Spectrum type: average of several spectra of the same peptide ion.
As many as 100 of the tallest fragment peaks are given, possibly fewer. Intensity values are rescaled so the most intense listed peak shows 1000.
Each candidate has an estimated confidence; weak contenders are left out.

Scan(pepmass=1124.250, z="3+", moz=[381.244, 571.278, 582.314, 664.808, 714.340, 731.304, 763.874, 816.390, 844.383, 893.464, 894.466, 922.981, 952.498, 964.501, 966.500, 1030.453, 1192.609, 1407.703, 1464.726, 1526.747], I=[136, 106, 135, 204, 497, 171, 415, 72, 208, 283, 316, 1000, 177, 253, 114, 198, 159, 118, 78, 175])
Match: NLSQQC[+57.0215]LN[+0.9840]ALANVVPGLIGGSADLASSNMTLLK
Confidence: 0.85
Modifications: carbamidomethylation on C6 and deamidation on N8
Intensity explained: 68%
Bonds covered: 10 of 32
Protein match: Transketolase, chloroplastic (Q7SIC9)
Position in protein: 370-402
Species: Zea mays
Residues whose order the peaks leave open: N1-Q5, N8-A9, L10-V14, P15-I18, G20-A22, D23-L24, S26-K33
Annotated peaks: int(PGLI) at 381.244 | b5 at 571.278 | b6 at 731.304 | a7 at 816.390 | b7 at 844.383 | y8 at 893.464 | y8 M+1 at 894.466 | y19 2+ at 922.981 | y9 at 964.501 | b9 at 1030.453 | y11 at 1192.609 | y14 at 1407.703 | y15 at 1464.726 | b14 at 1526.747

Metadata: The sample under study is from Zea mays. Fragmentation method: CID.